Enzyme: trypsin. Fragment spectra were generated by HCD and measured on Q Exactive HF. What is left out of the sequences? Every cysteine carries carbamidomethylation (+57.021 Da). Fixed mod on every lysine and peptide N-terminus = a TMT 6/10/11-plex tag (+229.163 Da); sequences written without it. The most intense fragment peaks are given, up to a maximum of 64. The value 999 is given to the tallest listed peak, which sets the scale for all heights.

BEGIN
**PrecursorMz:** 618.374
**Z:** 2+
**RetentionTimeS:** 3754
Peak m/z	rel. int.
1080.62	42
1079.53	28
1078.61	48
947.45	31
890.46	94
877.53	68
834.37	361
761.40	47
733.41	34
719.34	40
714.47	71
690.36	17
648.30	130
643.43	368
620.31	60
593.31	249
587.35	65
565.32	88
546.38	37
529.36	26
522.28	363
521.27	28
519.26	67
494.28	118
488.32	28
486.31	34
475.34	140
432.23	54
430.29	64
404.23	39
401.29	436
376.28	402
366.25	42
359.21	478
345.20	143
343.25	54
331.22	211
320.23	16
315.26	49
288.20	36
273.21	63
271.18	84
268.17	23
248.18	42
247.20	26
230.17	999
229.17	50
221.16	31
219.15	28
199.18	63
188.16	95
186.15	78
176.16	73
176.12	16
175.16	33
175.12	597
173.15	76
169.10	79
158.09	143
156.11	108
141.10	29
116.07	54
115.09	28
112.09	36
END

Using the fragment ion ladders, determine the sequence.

With m/z 618.374 and charge 2+, the precursor has a neutral mass of 1234.733 Da.

y ladder from the C-terminus, baseline water + proton = 19.018:
y1 376.28: +357.26 = K(+229.16)
y2 475.34: +99.06 = V
y3 546.38: +71.04 = A
y4 643.43: +97.05 = P
y5 714.47: +71.04 = A
y6 877.53: +163.06 = Y
From the last y ion up to MH+: 358.21 = E with the terminal +229.16

For the b series, read from the N-terminus and start from a proton (1.007):
b1 359.21: +358.20 = E with the terminal +229.16
b2 522.28: +163.07 = Y
b3 593.31: +71.03 = A
b4 690.36: +97.05 = P
b5 761.40: +71.04 = A
Gap between the last b ion and the whole peptide (MH+, less water): 456.33 = possibly K(+229.16) + V (order not shown)

Peptide matched to the spectrum: EYAPAVK, computed mass 1234.733 Da.

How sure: very high
Ion assignments: 230.17 [tag ion] | 359.21 [b1] | 376.28 [y1] | 643.43 [y4] | 522.28 [b2] | 593.31 [b3] | 331.22 [a1] | 475.34 [y2] | 494.28 [a2] | 565.32 [a3] | 714.47 [y5] | 877.53 [y6] | 761.40 [b5] | 546.38 [y3] | 733.41 [a5] | 529.36 [y3-17] | 268.17 [internal PAV] | 690.36 [b4]
Probable co-eluting peptide: DSSEADILR (2+, m/z 617.83): 175.12 [y1] | 288.20 [y2] | 401.29 [y3] | 432.23 [b2] | 519.26 [b3] | 587.35 [y5] | 648.30 [b4] | 719.34 [b5] | 834.37 [b6] | 890.46 [y8] | 947.45 [b7]